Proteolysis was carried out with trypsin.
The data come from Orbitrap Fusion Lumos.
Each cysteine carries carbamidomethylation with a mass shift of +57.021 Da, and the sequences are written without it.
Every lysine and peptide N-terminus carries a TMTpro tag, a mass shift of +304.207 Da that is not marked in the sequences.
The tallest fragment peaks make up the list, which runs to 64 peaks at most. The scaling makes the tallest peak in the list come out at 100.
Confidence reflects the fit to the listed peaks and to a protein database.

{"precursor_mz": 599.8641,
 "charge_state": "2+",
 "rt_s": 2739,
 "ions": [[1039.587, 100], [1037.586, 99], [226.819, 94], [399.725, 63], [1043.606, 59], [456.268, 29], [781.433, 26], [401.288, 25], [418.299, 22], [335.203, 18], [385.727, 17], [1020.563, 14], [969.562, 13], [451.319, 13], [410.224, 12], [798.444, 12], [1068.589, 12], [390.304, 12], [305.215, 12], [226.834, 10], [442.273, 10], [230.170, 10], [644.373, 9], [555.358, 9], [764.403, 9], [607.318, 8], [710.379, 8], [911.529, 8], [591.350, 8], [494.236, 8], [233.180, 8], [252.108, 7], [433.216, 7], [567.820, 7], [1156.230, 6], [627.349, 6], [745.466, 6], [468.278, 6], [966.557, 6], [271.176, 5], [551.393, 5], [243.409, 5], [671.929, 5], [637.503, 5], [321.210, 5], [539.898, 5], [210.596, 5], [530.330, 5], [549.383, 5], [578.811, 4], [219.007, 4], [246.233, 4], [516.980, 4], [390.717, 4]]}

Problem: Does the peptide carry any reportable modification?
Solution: No, none.

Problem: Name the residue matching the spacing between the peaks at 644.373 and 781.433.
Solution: With a residue mass of 137.059, histidine (H) matches the gap of 137.060.

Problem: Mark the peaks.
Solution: 401.288 (y3), 530.330 (y4), 644.373 (y5), 781.433 (y6), 418.299 (b1), 555.358 (b2), 798.444 (b4), 399.725 (b4^2), 911.529 (b5), 456.268 (b5^2), 271.176 (y2-NH3), 627.349 (y5-NH3), 764.403 (y6-NH3), 390.717 (b4-H2O^2), 390.304 (a1), 591.350 (prec-NH3^2), 494.236 (HNEL internal), 305.215 (whole tag)

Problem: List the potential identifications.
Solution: {"IHNELIR": "95%"}

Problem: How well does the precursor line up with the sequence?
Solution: The calculated value is m/z 599.8650, and the resulting error is -1.5 ppm.

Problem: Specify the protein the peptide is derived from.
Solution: Flp pilus assembly protein TadA (TadA, Q6MRH3), residues 290 to 296.

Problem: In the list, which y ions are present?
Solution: y3, y4, y5 and y6.